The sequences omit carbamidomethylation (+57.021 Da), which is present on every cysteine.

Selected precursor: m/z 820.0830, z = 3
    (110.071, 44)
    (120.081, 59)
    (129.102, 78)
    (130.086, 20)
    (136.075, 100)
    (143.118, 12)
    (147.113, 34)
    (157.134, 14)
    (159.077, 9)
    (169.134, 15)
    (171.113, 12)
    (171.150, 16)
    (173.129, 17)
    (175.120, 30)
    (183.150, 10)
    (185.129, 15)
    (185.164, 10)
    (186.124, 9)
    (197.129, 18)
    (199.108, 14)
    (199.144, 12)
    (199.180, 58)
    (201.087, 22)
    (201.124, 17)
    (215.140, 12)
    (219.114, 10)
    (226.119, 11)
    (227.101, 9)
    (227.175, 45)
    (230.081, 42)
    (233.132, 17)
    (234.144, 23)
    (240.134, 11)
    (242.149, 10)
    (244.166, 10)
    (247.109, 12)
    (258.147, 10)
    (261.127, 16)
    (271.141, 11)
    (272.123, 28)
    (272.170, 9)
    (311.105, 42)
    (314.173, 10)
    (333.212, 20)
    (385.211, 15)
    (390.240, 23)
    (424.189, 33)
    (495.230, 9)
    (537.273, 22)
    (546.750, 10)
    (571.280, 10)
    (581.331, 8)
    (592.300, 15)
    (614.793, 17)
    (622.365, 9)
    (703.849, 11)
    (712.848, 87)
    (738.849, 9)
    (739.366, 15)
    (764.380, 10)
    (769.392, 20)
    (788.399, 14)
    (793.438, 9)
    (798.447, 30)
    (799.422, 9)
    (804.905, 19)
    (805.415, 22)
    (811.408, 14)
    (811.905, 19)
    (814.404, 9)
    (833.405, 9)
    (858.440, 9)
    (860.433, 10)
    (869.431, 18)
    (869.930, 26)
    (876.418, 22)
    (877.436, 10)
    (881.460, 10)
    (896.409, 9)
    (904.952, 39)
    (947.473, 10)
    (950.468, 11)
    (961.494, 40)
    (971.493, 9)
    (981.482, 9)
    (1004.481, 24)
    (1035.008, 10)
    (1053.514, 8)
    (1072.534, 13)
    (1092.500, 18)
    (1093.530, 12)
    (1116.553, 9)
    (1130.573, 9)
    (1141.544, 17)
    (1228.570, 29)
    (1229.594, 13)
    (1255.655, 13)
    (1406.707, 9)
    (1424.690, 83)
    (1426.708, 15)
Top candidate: LLYM(ox)LAEALPVSHGAHFSGDVSK (high)
Molecular formula: C111H172N28O33S | Calculated monoisotopic mass: 2457.2362 Da | Share of listed intensity explained: 67% | Backbone bonds with an ion: 18 of 22 | Organism: Homo sapiens | Observed mass: 2457.227 Da
Annotation: 110.07 -> immonium H; 120.08 -> immonium F; 129.10 -> y1-H2O+; 130.09 -> y1-NH3+; 136.08 -> immonium Y; 147.11 -> y1+; 157.13 -> internal LA-CO; 169.13 -> internal PV-CO; 185.13 -> internal LA; 197.13 -> internal PV; 199.18 -> a2+; 201.09 -> internal AE; 227.18 -> b2+; 233.13 -> internal M(ox)L-CO; 234.14 -> y2+; 261.13 -> internal M(ox)L; 272.12 -> internal AEA; 311.11 -> internal YM(ox); 314.17 -> internal LAE; 333.21 -> y3+; 385.21 -> internal LAEA; 390.24 -> b3+; 424.19 -> internal LYM(ox); 495.23 -> internal YM(ox)LA; 537.27 -> b4+; 571.28 -> y11++; 592.30 -> y6+; 614.79 -> y12++; 703.85 -> y14-H2O++; 712.85 -> y14++; 739.37 -> y7+; 769.39 -> y15++; 804.91 -> y16++; 814.40 -> parent-NH3+++; 860.43 -> b16++; 869.43 -> y17++; 869.93 -> y17++ isotope; 876.42 -> y8+; 904.95 -> y18++; 947.47 -> y9+; 961.49 -> y19++; 1004.48 -> y10+; 1035.01 -> y20++; 1116.55 -> y21++; 1141.54 -> y11+; 1228.57 -> y12+; 1406.71 -> y14-H2O+; 1424.69 -> y14+

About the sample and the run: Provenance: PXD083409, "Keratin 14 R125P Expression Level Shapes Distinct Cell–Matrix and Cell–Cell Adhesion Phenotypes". The sample was taken from Homo sapiens. Experimental condition: material: integrin adhesion complexes from keratinocytes; time: 72 h culture; extract: DTBP-crosslinked integrin adhesion complex isolation, in-gel trypsin digestion. The digesting enzyme was trypsin. The peptides were measured on Q Exactive HF.